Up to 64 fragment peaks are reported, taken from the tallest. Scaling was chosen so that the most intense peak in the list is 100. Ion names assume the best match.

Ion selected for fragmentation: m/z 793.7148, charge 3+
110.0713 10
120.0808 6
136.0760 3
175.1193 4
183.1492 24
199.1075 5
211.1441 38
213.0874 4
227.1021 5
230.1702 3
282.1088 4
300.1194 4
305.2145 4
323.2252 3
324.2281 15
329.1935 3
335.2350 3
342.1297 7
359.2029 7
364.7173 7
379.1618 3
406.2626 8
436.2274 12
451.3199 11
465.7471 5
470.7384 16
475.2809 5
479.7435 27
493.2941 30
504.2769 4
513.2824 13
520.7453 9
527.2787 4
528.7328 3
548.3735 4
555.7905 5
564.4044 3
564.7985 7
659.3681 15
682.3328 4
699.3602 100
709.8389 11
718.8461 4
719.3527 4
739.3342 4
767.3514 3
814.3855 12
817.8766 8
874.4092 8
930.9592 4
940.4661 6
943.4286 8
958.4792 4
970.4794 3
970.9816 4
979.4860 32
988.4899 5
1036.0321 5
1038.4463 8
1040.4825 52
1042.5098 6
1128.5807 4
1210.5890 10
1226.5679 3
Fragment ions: 175.1193 y(1)+ +R, 329.1935 y(3)+ +GP, 699.3602 y(6)+ +PC[Carbamidomethyl]L, 814.3855 y(7)+ +D, 943.4286 y(8)+ +E, 1040.4825 y(9)+ +P, 520.7453 y(9)++, 1210.5890 y(11)+ +GL, 406.2626 b(1)+ +[TMTpro]-T, 493.2941 b(2)+ +S, 1226.5679 b(9)+, 682.3328 y(6)-NH3+, 475.2809 b(2)-H2O+, 659.3681 b(4)-H3PO4+, 739.3342 b(4)-H2O+, 958.4792 b(7)-H3PO4+, 1038.4463 b(7)-H2O+, 1128.5807 b(9)-H3PO4+, 183.1492 int. LP-CO, 199.1075 int. PE-CO, 211.1441 int. LP, 213.0874 int. PD, 227.1021 int. PE, 282.1088 int. PDS-H2O, 300.1194 int. PDS, 342.1297 int. PED, 305.2145 tag ion
Call: [TMTpro]-TSPS[Phospho]PDSLGLPEDPC[Carbamidomethyl]LGPR (prob. 0.90) / [TMTpro]-TS[Phospho]PSPDSLGLPEDPC[Carbamidomethyl]LGPR (prob. 0.10)
The peaks do not settle the modification site.
Formula: C92[13C]7H161N24[15N]2O37PS
Calculated monoisotopic mass: 2378.1150 Da
Mass error: +3.2 ppm
Intensity explained: 57%
Backbone bonds with an ion: 10 of 18
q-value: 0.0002
From protein: Capping protein, Arp2/3 and myosin-I linker protein 2 (CARMIL2, Q6F5E8)
Protein's organism: Homo sapiens
Neutral mass: 2378.123 Da
Order taken from the database: P3-L8, P14-L16, G17-P18

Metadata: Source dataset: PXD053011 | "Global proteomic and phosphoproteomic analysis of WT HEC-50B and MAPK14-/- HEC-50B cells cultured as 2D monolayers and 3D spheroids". This sample is of Homo sapiens origin. Recorded for this sample: strain: HEC-50B; material: cells; time: 12 days culture; extract: phosphopeptides (Fe-NTA enrichment); mixed conditions: wild type and MAPK14 knockout, 2D monolayer and 3D spheroid; fraction: 1. The proteins underwent trypsin digestion. Precursors were fragmented using HCD; instrument: Orbitrap Exploris 480.